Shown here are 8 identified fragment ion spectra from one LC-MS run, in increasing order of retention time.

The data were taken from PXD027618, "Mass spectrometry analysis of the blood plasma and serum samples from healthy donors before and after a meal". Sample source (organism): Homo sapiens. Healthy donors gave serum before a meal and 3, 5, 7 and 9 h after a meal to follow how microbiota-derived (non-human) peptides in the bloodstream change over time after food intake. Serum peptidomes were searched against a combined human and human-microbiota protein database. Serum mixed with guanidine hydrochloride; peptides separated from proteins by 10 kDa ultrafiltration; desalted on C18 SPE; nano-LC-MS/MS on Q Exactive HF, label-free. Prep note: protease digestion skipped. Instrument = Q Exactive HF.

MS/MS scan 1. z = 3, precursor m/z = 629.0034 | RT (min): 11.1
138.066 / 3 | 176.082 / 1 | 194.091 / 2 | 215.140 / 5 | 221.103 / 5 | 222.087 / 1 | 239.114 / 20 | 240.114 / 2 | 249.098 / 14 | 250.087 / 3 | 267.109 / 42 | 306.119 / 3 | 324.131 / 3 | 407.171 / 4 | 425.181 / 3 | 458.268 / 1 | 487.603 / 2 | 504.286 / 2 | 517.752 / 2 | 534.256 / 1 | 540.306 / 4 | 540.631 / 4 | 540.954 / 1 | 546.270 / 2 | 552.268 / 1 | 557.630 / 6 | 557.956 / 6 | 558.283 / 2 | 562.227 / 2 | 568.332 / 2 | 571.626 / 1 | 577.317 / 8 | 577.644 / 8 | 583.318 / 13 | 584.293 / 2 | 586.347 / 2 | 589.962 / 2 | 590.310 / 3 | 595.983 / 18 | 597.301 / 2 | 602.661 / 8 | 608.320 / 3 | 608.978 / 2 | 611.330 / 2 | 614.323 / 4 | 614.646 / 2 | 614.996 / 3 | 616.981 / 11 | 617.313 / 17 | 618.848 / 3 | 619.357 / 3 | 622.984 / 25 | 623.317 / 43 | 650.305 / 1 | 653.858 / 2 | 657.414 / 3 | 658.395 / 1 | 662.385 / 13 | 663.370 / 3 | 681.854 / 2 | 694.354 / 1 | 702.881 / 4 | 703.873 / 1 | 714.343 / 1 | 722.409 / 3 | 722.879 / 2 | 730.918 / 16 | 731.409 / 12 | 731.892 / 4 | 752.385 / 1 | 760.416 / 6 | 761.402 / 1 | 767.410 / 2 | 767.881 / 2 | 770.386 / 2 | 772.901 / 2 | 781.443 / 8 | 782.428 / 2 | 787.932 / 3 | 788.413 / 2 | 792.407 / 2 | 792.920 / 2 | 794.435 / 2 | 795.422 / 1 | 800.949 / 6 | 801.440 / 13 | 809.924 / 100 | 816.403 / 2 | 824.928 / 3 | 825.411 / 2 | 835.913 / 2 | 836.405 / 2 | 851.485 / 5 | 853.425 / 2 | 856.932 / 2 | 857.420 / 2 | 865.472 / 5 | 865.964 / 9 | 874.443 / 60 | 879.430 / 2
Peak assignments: 215.140 = y2 +PV, 458.268 = y4 +SR, 657.414 = y6 +AK, 851.485 = y8 +GH, 662.385 = y12(2+), 730.918 = y13(2+) +H, 781.443 = y14(2+) +T, 540.306 = y15(3+) +G, 583.318 = y16(3+) +E, 267.109 = b2 +HE, 324.131 = b3 +G, 425.181 = b4 +T, 562.227 = b5 +H, 517.752 = b9(2+), 546.270 = b10(2+) +G, 653.858 = y12-NH3(2+), 722.409 = y13-NH3(2+), 800.949 = y15-H2O(2+), 801.440 = y15-NH3(2+), 865.472 = y16-H2O(2+), 865.964 = y16-NH3(2+), 249.098 = b2-H2O, 306.119 = b3-H2O, 407.171 = b4-H2O, 239.114 = a2, 623.317 = parent-NH3(3+)
Suggested sequence: HEGTHSTKRGHAKSRPV - 0.99
Elemental formula: C78H129N31O24; Precursor error: +3.0 ppm; Cleavages seen: 10 of 16; Protein: Fibrinogen alpha chain (FGA, P02671); Species: Homo sapiens; Stretches of unproven order: S6-R9, A12-K13, S14-R15, P16-V17

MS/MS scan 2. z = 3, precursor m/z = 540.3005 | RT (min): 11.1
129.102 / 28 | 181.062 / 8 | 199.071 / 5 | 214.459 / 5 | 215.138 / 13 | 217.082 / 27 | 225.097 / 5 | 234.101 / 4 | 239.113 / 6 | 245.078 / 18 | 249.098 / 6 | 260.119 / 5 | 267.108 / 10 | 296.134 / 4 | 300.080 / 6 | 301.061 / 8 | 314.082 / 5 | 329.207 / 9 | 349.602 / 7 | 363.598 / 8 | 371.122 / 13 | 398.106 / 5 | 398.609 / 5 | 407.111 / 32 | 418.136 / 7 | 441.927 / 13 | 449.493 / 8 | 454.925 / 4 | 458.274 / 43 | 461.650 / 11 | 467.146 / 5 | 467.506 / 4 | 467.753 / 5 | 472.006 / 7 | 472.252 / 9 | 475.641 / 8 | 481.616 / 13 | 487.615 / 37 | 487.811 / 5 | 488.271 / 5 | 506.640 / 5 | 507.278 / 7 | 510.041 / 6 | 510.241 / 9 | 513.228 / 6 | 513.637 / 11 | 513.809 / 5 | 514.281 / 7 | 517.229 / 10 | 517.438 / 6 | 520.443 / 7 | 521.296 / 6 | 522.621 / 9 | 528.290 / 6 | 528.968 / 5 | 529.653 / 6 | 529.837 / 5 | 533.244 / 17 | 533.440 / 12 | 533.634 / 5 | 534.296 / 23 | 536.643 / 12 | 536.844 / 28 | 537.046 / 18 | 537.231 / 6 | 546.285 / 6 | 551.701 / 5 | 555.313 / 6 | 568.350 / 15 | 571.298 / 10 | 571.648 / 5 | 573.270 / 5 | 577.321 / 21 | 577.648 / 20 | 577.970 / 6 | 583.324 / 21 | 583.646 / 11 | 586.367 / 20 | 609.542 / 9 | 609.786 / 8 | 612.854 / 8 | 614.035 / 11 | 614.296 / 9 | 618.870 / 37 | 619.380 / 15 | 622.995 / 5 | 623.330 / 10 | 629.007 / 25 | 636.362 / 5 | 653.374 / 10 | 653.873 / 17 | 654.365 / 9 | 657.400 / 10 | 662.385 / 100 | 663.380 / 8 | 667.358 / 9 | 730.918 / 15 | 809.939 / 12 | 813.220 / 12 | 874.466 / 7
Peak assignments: 215.138 = y2 +PV, 458.274 = y4 +SR, 586.367 = y5 +K, 657.400 = y6 +A, 329.207 = y6(2+), 568.350 = y10(2+), 618.870 = y11(2+) +T, 662.385 = y12(2+) +S, 441.927 = y12(3+), 730.918 = y13(2+) +H, 487.615 = y13(3+), 521.296 = y14(3+) +T, 296.134 = b3 +GTH, 653.374 = y12-H2O(2+), 653.873 = y12-NH3(2+), 534.296 = parent-H2O(3+)
Suggested sequence: GTHSTKRGHAKSRPV - 0.99
Elemental formula: C67H115N27O20; Precursor error: -0.9 ppm; Cleavages seen: 9 of 14; Protein: Fibrinogen alpha chain (FGA, P02671); Species: Homo sapiens; Stretches of unproven order: K6-H9, S12-R13, P14-V15

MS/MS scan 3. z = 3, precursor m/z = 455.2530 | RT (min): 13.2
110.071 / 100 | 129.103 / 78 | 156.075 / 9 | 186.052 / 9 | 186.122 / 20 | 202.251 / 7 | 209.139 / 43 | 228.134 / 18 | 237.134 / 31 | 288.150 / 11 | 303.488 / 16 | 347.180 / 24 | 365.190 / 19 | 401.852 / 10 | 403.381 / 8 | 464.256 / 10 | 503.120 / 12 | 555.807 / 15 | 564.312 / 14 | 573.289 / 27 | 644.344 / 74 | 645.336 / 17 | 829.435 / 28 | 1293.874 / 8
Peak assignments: 288.150 = y3 +PTA, 573.289 = y5 +ER, 644.344 = y6 +A, 829.435 = y8 +GK, 564.312 = y11(2+) +QVA, 237.134 = b2 +HV, 365.190 = b3 +Q, 464.256 = b4 +V, 555.807 = y11-NH3(2+), 347.180 = b3-H2O, 209.139 = a2, 186.122 = int GK, 228.134 = int VQ, 110.071 = Imm-H
Suggested sequence: HVQVAGKAERPTA - 0.98
Elemental formula: C58H98N20O18; Precursor error: +0.3 ppm; Cleavages seen: 7 of 12; Protein: Rho GTPase-activating protein 6 (ARHGAP6, O43182); Species: Homo sapiens; Stretches of unproven order: H1-V2, G6-K7, E9-R10, P11-A13

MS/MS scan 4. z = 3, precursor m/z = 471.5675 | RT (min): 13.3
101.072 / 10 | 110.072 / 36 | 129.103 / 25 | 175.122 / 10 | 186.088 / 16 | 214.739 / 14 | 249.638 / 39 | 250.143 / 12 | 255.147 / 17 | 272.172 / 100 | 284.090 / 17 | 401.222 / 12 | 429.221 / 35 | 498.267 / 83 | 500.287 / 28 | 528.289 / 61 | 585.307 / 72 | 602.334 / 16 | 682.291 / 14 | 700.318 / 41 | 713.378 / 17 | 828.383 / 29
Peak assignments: 175.122 = y1 +R, 272.172 = y2 +P, 401.222 = y3 +E, 498.267 = y4 +P, 249.638 = y4(2+), 700.318 = y6 +DS, 429.221 = b4, 528.289 = b5 +V, 585.307 = b6 +G, 713.378 = b7 +Q, 828.383 = b8 +D, 255.147 = y2-NH3, 186.088 = int GQ, 101.072 = Imm-Q
Suggested sequence: NRASVGQDSPEPR - 0.99
Elemental formula: C56H93N21O22; Precursor error: +0.2 ppm; Cleavages seen: 9 of 12; Protein: Plexin domain-containing protein 2 (PLXDC2, Q6UX71); Species: Homo sapiens; Stretches of unproven order: N1-S4

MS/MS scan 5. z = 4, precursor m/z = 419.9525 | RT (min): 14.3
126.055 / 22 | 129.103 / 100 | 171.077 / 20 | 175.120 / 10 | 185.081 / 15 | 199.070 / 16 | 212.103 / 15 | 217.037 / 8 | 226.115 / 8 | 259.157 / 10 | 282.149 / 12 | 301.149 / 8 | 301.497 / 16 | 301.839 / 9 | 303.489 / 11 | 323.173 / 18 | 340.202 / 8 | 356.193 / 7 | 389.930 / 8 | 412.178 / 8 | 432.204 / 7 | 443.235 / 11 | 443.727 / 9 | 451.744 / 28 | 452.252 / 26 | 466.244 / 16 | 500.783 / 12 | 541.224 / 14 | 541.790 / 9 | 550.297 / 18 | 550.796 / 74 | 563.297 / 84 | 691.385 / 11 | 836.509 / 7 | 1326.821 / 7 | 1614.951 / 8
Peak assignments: 175.120 = y1 +R, 466.244 = y4 +SGF, 563.297 = y5 +P, 282.149 = y5(2+), 691.385 = y6 +K, 451.744 = y8(2+) +PN, 301.497 = y8(3+), 443.235 = y8-NH3(2+), 199.070 = b2-H2O, 301.149 = int KGD
Suggested sequence: ESEEKGDPNKPSGFR - 0.90
Elemental formula: C70H109N21O27; Precursor error: +0.4 ppm; Cleavages seen: 5 of 14; Protein: PDZ and LIM domain protein 1 (PDLIM1, O00151); Species: Homo sapiens; Stretches of unproven order: E1-D7, P8-N9, S12-F14

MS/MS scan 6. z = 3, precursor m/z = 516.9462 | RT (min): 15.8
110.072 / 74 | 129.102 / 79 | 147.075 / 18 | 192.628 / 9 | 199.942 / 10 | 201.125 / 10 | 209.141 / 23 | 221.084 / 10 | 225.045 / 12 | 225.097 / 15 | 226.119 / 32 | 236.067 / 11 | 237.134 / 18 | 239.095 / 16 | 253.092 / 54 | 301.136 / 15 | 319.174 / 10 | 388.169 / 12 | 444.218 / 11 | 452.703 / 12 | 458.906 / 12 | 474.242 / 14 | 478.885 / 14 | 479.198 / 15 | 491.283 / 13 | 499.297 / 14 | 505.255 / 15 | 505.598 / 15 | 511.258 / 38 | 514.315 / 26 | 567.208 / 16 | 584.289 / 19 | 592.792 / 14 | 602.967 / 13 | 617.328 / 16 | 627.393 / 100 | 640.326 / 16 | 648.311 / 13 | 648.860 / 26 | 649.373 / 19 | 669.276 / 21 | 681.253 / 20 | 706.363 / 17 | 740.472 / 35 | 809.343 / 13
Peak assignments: 514.315 = y4, 627.393 = y5 +L, 740.472 = y6 +I, 648.860 = y11(2+), 253.092 = b2 +DH, 567.208 = b5 +ENA, 681.253 = b6 +N, 809.343 = b7 +K, 129.102 = y1-H2O, 225.097 = a2, 511.258 = parent-NH3(3+), 110.072 = Imm-H
Suggested sequence: DHENANKILNRPK - 0.99
Elemental formula: C65H109N23O21; Precursor error: -0.0 ppm; Cleavages seen: 6 of 12; Protein: Coagulation factor IX (F9, P00740); Species: Homo sapiens; Stretches of unproven order: D1-H2, E3-A5, N10-K13

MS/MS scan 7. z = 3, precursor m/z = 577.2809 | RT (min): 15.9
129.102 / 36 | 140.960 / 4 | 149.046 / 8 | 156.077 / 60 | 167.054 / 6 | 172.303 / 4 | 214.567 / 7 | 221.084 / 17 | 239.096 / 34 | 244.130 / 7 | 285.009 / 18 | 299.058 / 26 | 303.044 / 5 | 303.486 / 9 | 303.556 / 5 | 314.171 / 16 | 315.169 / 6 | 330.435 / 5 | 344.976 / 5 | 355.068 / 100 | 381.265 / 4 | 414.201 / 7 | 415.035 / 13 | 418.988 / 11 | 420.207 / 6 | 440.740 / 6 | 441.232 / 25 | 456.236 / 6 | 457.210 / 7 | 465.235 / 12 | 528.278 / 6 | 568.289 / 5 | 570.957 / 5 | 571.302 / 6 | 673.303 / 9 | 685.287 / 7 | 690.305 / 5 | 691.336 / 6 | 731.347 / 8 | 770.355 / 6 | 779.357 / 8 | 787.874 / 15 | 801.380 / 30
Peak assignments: 156.077 = y1 +H, 457.210 = b4, 673.303 = b6 +ES, 801.380 = b7 +K, 465.235 = b8(2+) +K, 731.347 = b13(2+), 787.874 = b14(2+) +I, 456.236 = b8-H2O(2+), 779.357 = b14-NH3(2+)
Suggested sequence: NARDESKKTANDMIH - 0.90
Elemental formula: C69H116N24O26S; Precursor error: -0.3 ppm; Cleavages seen: 6 of 14; Protein: Moesin (MSN, P26038); Species: Homo sapiens; Stretches of unproven order: N1-D4, E5-S6, T9-M13

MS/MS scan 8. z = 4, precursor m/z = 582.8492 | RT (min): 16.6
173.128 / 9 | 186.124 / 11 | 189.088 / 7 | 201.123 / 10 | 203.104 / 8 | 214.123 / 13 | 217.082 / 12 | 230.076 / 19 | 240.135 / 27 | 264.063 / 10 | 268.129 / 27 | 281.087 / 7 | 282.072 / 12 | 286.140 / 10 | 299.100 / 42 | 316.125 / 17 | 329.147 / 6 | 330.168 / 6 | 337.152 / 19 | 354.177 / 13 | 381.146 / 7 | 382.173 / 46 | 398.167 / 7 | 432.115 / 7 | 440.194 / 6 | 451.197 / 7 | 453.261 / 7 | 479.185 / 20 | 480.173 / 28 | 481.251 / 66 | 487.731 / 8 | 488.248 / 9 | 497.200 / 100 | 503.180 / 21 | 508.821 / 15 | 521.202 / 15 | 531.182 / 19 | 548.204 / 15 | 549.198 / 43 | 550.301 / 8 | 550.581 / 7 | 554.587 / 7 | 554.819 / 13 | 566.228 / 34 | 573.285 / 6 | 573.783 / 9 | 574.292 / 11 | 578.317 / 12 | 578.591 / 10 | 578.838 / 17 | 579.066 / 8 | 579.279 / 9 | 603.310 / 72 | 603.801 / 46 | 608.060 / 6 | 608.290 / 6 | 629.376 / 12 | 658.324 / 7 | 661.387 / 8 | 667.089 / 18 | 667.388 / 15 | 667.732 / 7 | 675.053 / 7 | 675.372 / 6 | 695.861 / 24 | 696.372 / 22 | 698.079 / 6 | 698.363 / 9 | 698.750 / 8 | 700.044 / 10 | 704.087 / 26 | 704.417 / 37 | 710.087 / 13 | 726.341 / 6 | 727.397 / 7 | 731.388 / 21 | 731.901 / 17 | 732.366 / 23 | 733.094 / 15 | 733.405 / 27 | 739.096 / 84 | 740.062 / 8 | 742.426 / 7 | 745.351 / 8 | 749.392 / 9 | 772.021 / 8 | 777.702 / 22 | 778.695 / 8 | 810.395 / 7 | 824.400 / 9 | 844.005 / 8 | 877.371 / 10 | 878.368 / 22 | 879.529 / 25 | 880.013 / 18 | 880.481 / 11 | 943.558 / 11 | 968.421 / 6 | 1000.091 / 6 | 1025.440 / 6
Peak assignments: 704.417 = y6, 508.821 = y8(2+) +RR, 844.005 = y14(2+), 879.529 = y15(2+) +A, 943.558 = y16(2+) +K, 629.376 = y16(3+), 1000.091 = y17(2+) +L, 667.089 = y17(3+), 710.087 = y18(3+) +E, 739.096 = y19(3+) +S, 201.123 = b2 +IS, 330.168 = b3 +E, 217.082 = y2-NH3, 173.128 = a2, 578.591 = parent-NH3(4+), 578.838 = parent-NH3(4+) 13C
Suggested sequence: ISELKAEAVKKDRRKKLTQS - 0.90
Elemental formula: C100H182N32O31; Precursor error: +1.2 ppm; Cleavages seen: 8 of 19; Protein: Insulin-like growth factor-binding protein 5 (IGFBP5, P24593); Species: Homo sapiens; Stretches of unproven order: E7-D12, K15-S20